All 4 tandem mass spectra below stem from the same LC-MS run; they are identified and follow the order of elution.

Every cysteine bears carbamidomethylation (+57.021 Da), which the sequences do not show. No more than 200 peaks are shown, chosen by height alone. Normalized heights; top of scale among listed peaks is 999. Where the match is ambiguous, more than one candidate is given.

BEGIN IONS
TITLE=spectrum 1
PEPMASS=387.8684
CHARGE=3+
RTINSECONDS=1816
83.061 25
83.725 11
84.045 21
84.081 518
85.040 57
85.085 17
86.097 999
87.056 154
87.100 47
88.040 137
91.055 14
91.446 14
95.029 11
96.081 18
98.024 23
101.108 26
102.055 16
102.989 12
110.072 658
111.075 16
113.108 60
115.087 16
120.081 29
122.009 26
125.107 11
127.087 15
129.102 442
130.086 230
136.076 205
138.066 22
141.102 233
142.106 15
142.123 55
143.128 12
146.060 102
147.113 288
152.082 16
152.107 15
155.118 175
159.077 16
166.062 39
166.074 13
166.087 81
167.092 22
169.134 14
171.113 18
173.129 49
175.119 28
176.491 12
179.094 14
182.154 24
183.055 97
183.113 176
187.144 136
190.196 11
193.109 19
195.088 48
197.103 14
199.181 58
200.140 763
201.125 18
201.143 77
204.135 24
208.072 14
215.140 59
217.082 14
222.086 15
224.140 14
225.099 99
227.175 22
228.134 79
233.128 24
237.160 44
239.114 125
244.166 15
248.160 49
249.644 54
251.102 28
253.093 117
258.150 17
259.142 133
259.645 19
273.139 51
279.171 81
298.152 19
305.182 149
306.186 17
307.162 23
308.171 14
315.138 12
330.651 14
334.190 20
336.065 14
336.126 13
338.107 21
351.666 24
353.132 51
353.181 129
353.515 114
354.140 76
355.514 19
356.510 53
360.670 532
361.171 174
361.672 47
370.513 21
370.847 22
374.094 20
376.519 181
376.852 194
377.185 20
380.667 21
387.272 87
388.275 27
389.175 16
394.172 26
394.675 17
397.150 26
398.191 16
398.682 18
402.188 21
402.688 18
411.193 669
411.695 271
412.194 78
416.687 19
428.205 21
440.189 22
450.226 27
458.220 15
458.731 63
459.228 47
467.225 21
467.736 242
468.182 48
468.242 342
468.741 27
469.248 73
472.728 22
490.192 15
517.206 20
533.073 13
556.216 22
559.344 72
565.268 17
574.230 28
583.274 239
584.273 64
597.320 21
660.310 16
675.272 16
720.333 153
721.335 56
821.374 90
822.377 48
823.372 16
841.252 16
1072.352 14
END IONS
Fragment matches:
- 84.081: immonium K-NH3
- 85.085: immonium K-NH3 M+1
- 86.097: immonium L/I
- 87.056: a1
- 87.100: immonium L/I M+1
- 88.040: immonium D
- 101.108: immonium K
- 110.072: immonium H
- 111.075: immonium H M+1
- 129.102: y1-H2O
- 130.086: y1-NH3
- 136.076: immonium Y
- 147.113: y1
- 159.077: int GT
- 187.144: int LT-CO
- 199.181: int IL-CO
- 200.140: a2
- 201.143: a2 M+1
- 215.140: int LT
- 225.099: int HD-CO
- 227.175: int IL
- 228.134: b2
- 239.114: int TH
- 248.160: y2
- 253.093: int HD
- 305.182: y3
- 306.186: y3 M+1
- 351.666: y6-H2O++
- 354.140: int THD
- 360.670: y6++
- 361.171: y6++ M+1
- 361.672: y6++ M+2
- 402.188: y7-H2O++
- 402.688: y7-H2O++ M+1
- 411.193: y7++
- 411.695: y7++ M+1
- 412.194: y7++ M+2
- 458.731: y8-H2O++
- 467.225: int LTHD
- 467.736: y8++
- 468.242: y4
- 469.248: y4 M+1
- 517.206: int THDY
- 565.268: y5-H2O
- 583.274: y5
- 584.273: y5 M+1
- 720.333: y6
- 721.335: y6 M+1
- 821.374: y7
- 822.377: y7 M+1
Leading candidate: NILTHDYGTK
Assignment confidence: 0.99
Bonds covered: 8 of 9 | Species: Homo sapiens | Measured neutral mass: 1160.583 Da

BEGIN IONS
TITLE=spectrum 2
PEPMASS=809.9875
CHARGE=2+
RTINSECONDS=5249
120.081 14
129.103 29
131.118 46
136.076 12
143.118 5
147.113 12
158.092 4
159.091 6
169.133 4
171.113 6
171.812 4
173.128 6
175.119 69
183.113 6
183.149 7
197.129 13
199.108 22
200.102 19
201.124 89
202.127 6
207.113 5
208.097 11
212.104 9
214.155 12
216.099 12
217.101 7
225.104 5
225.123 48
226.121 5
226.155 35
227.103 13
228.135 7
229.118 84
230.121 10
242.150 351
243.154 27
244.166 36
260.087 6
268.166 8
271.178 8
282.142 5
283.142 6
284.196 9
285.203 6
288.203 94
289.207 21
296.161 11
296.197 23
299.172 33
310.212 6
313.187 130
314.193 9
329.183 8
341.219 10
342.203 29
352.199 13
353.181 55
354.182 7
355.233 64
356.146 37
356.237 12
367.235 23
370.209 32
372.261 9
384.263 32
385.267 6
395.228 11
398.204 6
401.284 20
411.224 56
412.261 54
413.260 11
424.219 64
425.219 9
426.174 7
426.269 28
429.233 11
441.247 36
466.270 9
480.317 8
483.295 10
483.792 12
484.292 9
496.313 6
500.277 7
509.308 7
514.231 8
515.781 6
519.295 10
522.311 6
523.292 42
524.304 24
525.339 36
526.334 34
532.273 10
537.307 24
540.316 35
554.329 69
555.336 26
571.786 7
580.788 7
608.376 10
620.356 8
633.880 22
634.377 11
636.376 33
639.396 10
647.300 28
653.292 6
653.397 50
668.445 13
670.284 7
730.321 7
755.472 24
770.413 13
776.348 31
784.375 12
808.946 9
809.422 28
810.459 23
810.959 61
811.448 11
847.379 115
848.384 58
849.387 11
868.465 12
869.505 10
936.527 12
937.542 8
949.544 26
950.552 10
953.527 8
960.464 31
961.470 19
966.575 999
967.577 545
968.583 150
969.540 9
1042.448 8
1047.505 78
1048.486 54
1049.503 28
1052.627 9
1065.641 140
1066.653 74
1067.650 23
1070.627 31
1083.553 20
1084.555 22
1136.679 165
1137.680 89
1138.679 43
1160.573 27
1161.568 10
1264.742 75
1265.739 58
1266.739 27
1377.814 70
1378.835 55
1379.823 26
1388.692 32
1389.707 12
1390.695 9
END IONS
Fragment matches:
- 143.118: int AV-CO
- 158.092: y1-NH3
- 169.133: int VP-CO
- 171.113: int AV
- 175.119: y1
- 197.129: int VP
- 200.102: int QA
- 212.104: int PN
- 214.155: a2
- 225.123: b2-NH3
- 242.150: b2
- 243.154: b2 M+1
- 268.166: int AVP
- 271.178: y2-NH3
- 288.203: y2
- 289.207: y2 M+1
- 299.172: int QAV
- 313.187: int LQA
- 314.193: int LQA M+1
- 355.233: b3
- 356.237: b3 M+1
- 370.209: int QLQ
- 384.263: y3-NH3
- 385.267: y3-NH3 M+1
- 398.204: int VPNS
- 401.284: y3
- 441.247: int QLQA
- 466.270: b4-NH3
- 483.295: b4
- 483.792: y9++
- 484.292: y9++ M+1
- 526.334: a5
- 537.307: b5-NH3
- 554.329: b5
- 555.336: b5 M+1
- 636.376: b6-NH3
- 653.397: b6
- 668.445: y6
- 755.472: y7
- 949.544: y9-NH3
- 950.552: y9-NH3 M+1
- 966.575: y9
- 967.577: y9 M+1
- 968.583: y9 M+2
- 1065.641: y10
- 1066.653: y10 M+1
- 1067.650: y10 M+2
- 1136.679: y11
- 1137.680: y11 M+1
- 1138.679: y11 M+2
- 1264.742: y12
- 1265.739: y12 M+1
- 1266.739: y12 M+2
- 1377.814: y13
Leading candidate: LQLQAVPNSGPIIIR
Assignment confidence: 0.99
Bonds covered: 10 of 14 | Species: Homo sapiens | Measured neutral mass: 1617.960 Da

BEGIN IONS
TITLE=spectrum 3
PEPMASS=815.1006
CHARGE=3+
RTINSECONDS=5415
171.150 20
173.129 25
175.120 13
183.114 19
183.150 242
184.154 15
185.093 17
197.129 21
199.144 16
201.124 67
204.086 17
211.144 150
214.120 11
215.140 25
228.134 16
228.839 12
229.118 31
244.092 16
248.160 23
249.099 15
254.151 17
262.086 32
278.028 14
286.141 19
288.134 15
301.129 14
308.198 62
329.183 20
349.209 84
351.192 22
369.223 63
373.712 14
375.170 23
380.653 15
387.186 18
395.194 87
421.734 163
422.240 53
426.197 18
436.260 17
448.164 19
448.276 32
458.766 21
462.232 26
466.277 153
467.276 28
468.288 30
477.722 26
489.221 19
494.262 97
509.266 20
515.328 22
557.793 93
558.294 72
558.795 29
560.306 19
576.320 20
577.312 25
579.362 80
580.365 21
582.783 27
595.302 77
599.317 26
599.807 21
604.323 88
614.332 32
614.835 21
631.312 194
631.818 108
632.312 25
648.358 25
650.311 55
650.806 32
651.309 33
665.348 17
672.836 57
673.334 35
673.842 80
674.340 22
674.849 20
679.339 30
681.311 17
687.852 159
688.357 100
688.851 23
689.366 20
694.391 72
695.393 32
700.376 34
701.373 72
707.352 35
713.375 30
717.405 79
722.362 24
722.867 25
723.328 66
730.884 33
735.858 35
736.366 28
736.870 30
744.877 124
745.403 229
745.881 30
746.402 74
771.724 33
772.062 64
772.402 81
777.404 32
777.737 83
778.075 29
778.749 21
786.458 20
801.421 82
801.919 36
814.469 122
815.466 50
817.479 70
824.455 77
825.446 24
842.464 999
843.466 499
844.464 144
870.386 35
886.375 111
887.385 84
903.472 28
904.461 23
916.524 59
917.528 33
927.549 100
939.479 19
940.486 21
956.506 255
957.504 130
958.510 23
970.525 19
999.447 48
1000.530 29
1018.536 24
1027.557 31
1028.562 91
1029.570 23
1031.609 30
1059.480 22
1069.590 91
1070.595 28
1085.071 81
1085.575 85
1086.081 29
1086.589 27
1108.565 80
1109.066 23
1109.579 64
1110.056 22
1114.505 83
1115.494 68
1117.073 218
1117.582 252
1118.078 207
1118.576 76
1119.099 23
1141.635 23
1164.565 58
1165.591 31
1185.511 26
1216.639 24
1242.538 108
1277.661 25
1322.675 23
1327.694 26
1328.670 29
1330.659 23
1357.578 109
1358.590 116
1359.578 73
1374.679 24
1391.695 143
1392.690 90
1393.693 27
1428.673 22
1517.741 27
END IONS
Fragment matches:
- 173.129: int VT-CO
- 183.114: int VT-H2O
- 183.150: a2
- 184.154: a2 M+1
- 201.124: int VT
- 211.144: b2
- 228.134: int LN
- 229.118: int EV
- 248.160: y2
- 262.086: int NM(ox)
- 301.129: int WN
- 308.198: b3
- 349.209: y3
- 375.170: int NM(ox)L
- 395.194: int PPAE
- 421.734: y8++
- 422.240: int LNPP
- 448.164: int WNM(ox)
- 448.276: y4
- 494.262: int PPAEV
- 577.312: y5
- 599.807: y11-H2O++
- 604.323: int PIQQH
- 614.332: b10++
- 614.835: b10++ M+1
- 648.358: y6
- 679.339: b11-NH3++
- 687.852: b11++
- 688.357: b11++ M+1
- 701.373: int PPIQQH
- 717.405: int PIQQHI
- 745.403: y7
- 746.402: y7 M+1
- 777.404: y20+++
- 777.737: y20+++ M+1
- 778.075: y20+++ M+2
- 801.421: b13++
- 801.919: b13++ M+1
- 824.455: y8-H2O
- 825.446: y8-NH3
- 842.464: y8
- 843.466: y8 M+1
- 844.464: y8 M+2
- 927.549: b8
- 939.479: y9-NH3
- 940.486: y9-NH3 M+1
- 956.506: y9
- 957.504: y9 M+1
- 958.510: y9 M+2
- 1069.590: y10
- 1070.595: y10 M+1
- 1085.071: y19-CH4SO++
- 1085.575: y19-CH4SO++ M+1
- 1086.081: y19-CH4SO++ M+2
- 1086.589: y19-CH4SO++ M+3
- 1108.565: y19-NH3++
- 1109.066: y19-NH3++ M+1
- 1117.073: y19++
- 1117.582: y19++ M+1
- 1118.078: y19++ M+2
- 1118.576: y19++ M+3
- 1165.591: y20++
- 1216.639: y11
- 1330.659: y12
- 1374.679: b11
Leading candidate: LPPIQQHIWNM(ox)LNPPAEVTTK
Assignment confidence: 0.99
Bonds covered: 15 of 20 | Species: Homo sapiens | Measured neutral mass: 2442.280 Da

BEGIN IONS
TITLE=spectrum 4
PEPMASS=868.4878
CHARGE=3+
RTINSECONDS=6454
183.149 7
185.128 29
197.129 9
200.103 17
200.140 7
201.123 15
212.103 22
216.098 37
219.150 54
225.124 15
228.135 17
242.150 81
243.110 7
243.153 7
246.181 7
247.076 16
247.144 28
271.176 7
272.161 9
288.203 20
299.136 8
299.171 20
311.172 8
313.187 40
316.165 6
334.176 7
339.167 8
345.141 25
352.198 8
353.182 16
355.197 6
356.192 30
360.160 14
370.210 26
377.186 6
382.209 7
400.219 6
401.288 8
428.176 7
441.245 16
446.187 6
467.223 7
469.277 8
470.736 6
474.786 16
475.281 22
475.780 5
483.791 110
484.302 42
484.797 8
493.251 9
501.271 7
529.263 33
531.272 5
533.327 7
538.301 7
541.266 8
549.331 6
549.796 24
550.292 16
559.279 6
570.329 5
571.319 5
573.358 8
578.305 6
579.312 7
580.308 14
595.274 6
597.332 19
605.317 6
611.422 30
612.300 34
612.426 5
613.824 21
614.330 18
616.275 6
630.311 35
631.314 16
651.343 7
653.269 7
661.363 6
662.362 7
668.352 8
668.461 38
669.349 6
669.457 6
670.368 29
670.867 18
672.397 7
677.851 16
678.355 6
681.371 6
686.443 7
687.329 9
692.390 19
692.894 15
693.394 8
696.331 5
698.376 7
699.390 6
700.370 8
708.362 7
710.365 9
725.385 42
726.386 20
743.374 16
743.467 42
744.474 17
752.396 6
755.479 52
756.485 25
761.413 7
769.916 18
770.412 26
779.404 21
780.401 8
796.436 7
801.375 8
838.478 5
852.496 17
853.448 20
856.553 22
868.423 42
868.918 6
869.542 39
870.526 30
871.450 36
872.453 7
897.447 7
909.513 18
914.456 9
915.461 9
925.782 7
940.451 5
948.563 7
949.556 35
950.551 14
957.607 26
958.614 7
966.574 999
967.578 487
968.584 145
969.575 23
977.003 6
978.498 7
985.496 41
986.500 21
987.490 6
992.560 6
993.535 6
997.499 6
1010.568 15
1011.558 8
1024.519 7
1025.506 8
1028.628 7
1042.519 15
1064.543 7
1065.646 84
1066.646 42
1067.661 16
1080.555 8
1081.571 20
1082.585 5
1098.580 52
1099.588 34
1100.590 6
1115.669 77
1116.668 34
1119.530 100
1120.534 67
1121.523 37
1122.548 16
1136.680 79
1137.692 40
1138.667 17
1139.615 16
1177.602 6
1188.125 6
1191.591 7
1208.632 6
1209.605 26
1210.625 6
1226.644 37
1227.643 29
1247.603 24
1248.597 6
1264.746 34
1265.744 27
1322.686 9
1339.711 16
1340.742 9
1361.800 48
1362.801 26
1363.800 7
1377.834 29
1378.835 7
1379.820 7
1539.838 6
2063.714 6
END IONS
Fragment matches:
- 185.128: b2
- 197.129: int VP
- 200.103: int QA
- 200.140: int NL-CO
- 201.123: int IS
- 212.103: int PN
- 216.098: int SQ
- 228.135: int NL
- 242.150: int LQ
- 243.110: int QN
- 243.153: int LQ M+1
- 271.176: y2-NH3
- 272.161: b3
- 288.203: y2
- 299.136: int PNS
- 299.171: int QAV
- 311.172: int VPN
- 313.187: int LQA
- 345.141: int SQE
- 355.197: int SGPI
- 356.192: int LQN
- 370.210: int QLQ
- 382.209: b4-H2O
- 400.219: b4
- 401.288: y3
- 441.245: int QLQA
- 446.187: int SQET
- 469.277: int LQNL
- 474.786: y9-H2O++
- 475.281: y9-NH3++
- 475.780: y9-NH3++ M+1
- 483.791: y9++
- 529.263: b5
- 533.327: y10++
- 611.422: y5
- 612.300: b6-H2O
- 612.426: y5 M+1
- 630.311: b6
- 631.314: b6 M+1
- 725.385: b7-H2O
- 726.386: b7-H2O M+1
- 755.479: y7
- 756.485: y7 M+1
- 852.496: y8-NH3
- 853.448: b8-H2O
- 871.450: b8
- 872.453: b8 M+1
- 948.563: y9-H2O
- 949.556: y9-NH3
- 950.551: y9-NH3 M+1
- 966.574: y9
- 967.578: y9 M+1
- 968.584: y9 M+2
- 985.496: b9
- 986.500: b9 M+1
- 1065.646: y10
- 1066.646: y10 M+1
- 1098.580: b10
- 1099.588: b10 M+1
- 1100.590: b10 M+2
- 1136.680: y11
- 1137.692: y11 M+1
- 1208.632: b11-H2O
- 1209.605: b11-NH3
- 1226.644: b11
- 1227.643: b11 M+1
- 1264.746: y12
- 1265.744: y12 M+1
- 1322.686: b12-NH3
- 1339.711: b12
- 1377.834: y13
- 1378.835: y13 M+1
Leading candidate: AISQETLQNLQLQAVPNSGPIIIR
Assignment confidence: 0.98
Bonds covered: 17 of 23 | Species: Homo sapiens | Measured neutral mass: 2602.442 Da

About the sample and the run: The sample material stems from Homo sapiens. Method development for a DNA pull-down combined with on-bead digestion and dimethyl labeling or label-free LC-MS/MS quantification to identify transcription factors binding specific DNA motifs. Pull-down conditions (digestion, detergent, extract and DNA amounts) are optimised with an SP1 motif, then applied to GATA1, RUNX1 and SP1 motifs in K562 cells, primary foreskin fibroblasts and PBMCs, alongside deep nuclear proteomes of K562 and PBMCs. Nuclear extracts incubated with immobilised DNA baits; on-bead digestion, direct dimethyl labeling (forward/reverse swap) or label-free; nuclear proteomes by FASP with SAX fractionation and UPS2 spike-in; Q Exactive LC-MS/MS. Conditions of this sample: treatment: SP1 motif DNA; method: label-free. Fragmentation used: HCD.